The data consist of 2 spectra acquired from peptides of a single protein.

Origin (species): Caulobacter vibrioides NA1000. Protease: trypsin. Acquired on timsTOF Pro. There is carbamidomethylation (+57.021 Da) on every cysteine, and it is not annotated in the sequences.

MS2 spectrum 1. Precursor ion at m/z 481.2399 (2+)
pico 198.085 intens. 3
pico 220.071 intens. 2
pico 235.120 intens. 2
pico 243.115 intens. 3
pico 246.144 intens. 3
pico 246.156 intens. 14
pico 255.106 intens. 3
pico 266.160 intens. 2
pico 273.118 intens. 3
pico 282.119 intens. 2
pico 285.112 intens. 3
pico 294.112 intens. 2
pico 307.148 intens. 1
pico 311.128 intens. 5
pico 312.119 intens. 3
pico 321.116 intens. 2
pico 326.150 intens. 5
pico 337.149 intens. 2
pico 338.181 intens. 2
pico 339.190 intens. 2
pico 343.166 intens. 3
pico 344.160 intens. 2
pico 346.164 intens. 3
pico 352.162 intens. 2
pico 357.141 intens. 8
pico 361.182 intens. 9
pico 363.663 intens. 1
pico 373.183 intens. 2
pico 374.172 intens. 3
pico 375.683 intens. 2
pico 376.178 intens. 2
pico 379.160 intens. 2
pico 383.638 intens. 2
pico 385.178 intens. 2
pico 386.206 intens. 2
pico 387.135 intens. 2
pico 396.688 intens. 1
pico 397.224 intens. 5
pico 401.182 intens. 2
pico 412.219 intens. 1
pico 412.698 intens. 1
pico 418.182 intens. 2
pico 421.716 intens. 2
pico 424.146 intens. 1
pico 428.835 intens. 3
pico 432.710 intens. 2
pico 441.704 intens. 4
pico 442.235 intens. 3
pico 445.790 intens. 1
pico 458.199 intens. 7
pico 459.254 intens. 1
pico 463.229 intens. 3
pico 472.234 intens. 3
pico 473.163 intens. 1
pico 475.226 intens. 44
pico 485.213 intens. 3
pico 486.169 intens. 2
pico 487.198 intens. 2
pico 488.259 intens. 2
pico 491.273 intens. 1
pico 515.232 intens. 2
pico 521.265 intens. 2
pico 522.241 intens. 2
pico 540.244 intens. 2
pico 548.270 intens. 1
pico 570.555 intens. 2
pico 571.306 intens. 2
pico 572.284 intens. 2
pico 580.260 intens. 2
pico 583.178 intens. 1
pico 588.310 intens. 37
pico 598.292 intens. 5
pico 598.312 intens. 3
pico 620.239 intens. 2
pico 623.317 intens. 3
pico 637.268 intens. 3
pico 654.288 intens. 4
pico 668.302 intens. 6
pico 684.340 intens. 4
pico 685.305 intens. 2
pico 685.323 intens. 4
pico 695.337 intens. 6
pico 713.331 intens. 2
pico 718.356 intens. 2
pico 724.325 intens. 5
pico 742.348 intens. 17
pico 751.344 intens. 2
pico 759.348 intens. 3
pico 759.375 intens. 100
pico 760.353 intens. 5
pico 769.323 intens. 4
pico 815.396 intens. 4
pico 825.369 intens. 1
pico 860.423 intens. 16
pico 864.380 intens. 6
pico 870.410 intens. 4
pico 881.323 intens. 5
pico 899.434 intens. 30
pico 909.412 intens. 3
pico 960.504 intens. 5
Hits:
1. TTGNLNDAR, probability 99%
Annotated peaks: y2+ = 246.156, internal TGN-H2O = 255.106, internal TGN = 273.118, y3-NH3+ = 344.160, b4-NH3+ = 357.141, y3+ = 361.182, internal TGNL = 386.206, y4-NH3+ = 458.199, precursor-H2O++ = 472.234, y4+ = 475.226, y5+ = 588.310, y6-H2O+ = 684.340, y6-NH3+ = 685.323, y7-NH3+ = 742.348, y7+ = 759.375, y8+ = 860.423

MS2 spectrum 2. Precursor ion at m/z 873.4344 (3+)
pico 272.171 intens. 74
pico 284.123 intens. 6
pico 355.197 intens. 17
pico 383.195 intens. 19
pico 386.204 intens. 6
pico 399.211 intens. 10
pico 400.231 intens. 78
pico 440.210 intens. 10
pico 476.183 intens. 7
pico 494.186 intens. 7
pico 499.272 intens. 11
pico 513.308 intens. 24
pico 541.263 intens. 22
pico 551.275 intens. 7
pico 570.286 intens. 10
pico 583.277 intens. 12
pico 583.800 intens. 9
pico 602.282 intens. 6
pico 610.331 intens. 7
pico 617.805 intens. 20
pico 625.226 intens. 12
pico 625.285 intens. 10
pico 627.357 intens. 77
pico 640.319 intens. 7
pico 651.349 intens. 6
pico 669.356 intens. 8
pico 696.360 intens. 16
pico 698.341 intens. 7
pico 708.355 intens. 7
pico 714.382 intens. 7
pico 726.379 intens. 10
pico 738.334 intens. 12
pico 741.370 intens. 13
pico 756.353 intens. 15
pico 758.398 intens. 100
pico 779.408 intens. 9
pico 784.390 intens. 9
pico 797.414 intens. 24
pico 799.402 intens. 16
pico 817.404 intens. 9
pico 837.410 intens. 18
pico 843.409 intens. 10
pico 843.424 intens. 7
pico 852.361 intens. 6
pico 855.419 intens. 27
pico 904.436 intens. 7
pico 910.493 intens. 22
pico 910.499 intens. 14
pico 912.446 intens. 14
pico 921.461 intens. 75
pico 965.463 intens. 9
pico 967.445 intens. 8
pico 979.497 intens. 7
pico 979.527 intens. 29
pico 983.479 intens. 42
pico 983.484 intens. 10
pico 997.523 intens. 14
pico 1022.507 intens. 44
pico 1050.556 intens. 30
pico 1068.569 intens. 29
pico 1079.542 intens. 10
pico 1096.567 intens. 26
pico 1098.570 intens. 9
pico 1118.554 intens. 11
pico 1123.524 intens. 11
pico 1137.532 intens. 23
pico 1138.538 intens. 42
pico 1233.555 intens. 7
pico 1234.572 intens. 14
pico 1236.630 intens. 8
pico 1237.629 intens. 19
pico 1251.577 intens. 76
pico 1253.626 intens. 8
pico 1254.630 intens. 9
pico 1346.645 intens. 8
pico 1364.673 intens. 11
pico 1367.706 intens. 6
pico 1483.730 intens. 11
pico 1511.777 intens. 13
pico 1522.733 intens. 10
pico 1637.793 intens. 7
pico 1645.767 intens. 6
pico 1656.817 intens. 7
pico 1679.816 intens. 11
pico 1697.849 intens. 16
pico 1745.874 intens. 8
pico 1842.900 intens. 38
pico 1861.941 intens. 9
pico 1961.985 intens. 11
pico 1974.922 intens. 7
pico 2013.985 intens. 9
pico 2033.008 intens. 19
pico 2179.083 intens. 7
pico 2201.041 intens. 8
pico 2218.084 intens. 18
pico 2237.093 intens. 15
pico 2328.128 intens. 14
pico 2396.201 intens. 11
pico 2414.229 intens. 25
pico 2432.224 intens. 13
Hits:
1. DAPVGTNTVGAISAINDTYMNLQPR, probability 99%
Annotated peaks: y2+ = 272.171, b3+ = 284.123, a4+ = 355.197, b4+ = 383.195, internal SAIN = 386.204, y3+ = 400.231, b5+ = 440.210, internal NDTY = 494.186, y4+ = 513.308, b6+ = 541.263, internal PVGTNT = 570.286, y5-NH3+ = 610.331, y5+ = 627.357, b8-H2O+ = 738.334, y6-NH3+ = 741.370, b8+ = 756.353, y6+ = 758.398, b9-H2O+ = 837.410, b9+ = 855.419, y7-NH3+ = 904.436, b10+ = 912.446, y7+ = 921.461, b11-H2O+ = 965.463, b11+ = 983.479, y8+ = 1022.507, a12+ = 1068.569, b12-NH3+ = 1079.542, b12+ = 1096.567, y21++ = 1118.554, y9+ = 1137.532, y10-H2O+ = 1233.555, b14-H2O+ = 1236.630, y10+ = 1251.577, b14+ = 1254.630, y11-H2O+ = 1346.645, y11+ = 1364.673, b15+ = 1367.706, y13+ = 1522.733, b18-H2O+ = 1679.816, b18+ = 1697.849, y16-H2O+ = 1745.874, b19-H2O+ = 1842.900, b20-NH3+ = 1974.922, y20+ = 2179.083, b22-H2O+ = 2201.041, y21-H2O+ = 2218.084, y23-H2O+ = 2414.229, y23+ = 2432.224

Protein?
TonB-dependent outer membrane receptor (CCNA_01034, A0A0H3C8G9).

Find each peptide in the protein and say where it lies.
TTGNLNDAR (186-194), DAPVGTNTVGAISAINDTYMNLQPR (892-916).

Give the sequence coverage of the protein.
3% of the protein: 34 of 1094 residues.